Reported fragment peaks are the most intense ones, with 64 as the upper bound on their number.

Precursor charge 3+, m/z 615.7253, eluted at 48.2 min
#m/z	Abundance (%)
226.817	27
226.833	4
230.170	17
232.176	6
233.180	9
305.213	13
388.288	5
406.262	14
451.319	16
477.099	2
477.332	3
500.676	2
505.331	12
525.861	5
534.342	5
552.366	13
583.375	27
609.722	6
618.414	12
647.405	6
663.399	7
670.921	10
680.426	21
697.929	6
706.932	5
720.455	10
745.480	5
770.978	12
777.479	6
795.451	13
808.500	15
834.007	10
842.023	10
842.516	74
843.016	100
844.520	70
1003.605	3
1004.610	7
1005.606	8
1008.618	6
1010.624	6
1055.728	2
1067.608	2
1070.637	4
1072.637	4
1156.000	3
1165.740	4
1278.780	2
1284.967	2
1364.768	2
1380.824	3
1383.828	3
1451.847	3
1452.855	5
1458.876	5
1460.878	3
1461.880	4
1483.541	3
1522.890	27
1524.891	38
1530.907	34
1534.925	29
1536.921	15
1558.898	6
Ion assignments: 451.319 [y1 +K(tmtpro)], 552.366 [y2 +T], 680.426 [y3 +Q], 795.451 [y4 +D], 670.921 [y6(2+) +LK(tmtpro)], 720.455 [y7(2+) +V], 406.262 [b1 +(tmtpro)-T], 505.331 [b2 +V], 618.414 [b3 +L], 525.861 [b4(2+) +K(tmtpro)], 1165.740 [b5 +D], 583.375 [b5(2+)], 647.405 [b6(2+) +Q], 697.929 [b7(2+) +T], 663.399 [y3-NH3], 477.332 [a2], 609.722 [parent-H2O(3+)], 305.213 [cleaved tag]
ID: (tmtpro)-TVLK(tmtpro)DQTK(tmtpro) (confidence 0.99)
Calculated monoisotopic mass: 1844.1553 Da
Error: -0.7 ppm
Explained intensity: 24%
Backbone bonds with an ion: 7 of 7
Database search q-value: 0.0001
Neutral mass: 1844.154 Da
Residues the ladder does not order: none

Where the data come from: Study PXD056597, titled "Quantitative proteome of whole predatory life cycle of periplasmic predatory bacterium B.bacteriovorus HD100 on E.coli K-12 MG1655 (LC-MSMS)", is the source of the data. Species sampled: Bdellovibrio bacteriovorus HD100. The digest was prepared with trypsin. Mass spectrometer used: Orbitrap Fusion Lumos.